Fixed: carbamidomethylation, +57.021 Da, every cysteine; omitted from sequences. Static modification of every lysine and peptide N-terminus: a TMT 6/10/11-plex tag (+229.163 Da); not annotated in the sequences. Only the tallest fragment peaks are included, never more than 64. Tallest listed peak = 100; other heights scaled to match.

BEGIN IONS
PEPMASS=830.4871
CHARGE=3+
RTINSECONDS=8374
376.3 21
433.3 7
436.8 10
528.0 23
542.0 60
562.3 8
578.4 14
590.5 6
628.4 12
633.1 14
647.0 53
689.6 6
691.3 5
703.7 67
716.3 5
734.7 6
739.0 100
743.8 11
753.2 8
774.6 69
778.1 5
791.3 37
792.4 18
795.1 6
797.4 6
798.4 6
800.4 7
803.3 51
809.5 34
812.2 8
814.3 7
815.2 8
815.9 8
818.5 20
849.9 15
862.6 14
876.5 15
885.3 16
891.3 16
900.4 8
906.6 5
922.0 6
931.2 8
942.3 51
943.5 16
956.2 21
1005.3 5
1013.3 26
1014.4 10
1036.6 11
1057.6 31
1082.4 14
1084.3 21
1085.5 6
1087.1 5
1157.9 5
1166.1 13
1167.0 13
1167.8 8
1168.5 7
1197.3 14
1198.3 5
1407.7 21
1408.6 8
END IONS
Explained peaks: y1 +K = 376.3; y3 +SD = 578.4; y5 +FC = 885.3; y6 +G = 942.3; y7 +A = 1013.3; y8 +A = 1084.3; y9 +L = 1197.3; y11 +PI = 1407.7; y13 2+ +PI = 809.5; y15 2+ +PK = 1036.6; y16 2+ +T = 1087.1; b4 2+ = 436.8; b6 +PI = 1082.4; b6 2+ = 542.0; b8 2+ +PI = 647.0; b9 2+ +L = 703.7; b10 2+ +A = 739.0; b11 2+ +A = 774.6; b12 2+ +G = 803.3; b13 2+ +F = 876.5; b14 2+ +C = 956.2; b16 2+ +SD = 1057.6; y13-H2O 2+ = 800.4; y7 isotope = 1014.4; y8 isotope = 1085.5; y9 isotope = 1198.3; y11 isotope = 1408.6
Top hit: STPKPIPILAAGFCSDK, high, 99%
Precursor error: +2.5 ppm | Intensity explained: 67% | From protein: WD repeat-containing protein 43 (WDR43, Q15061) | Protein positions: 328-344 | Species: Homo sapiens | Observed mass: 2488.439 Da

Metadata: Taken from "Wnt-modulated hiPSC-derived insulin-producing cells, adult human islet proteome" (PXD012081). Source species: Homo sapiens. Enzymatic digestion was performed using trypsin. Spectra from Orbitrap Fusion, fragmentation method CID. MS2 resolution: low (0.5 m/z tolerance).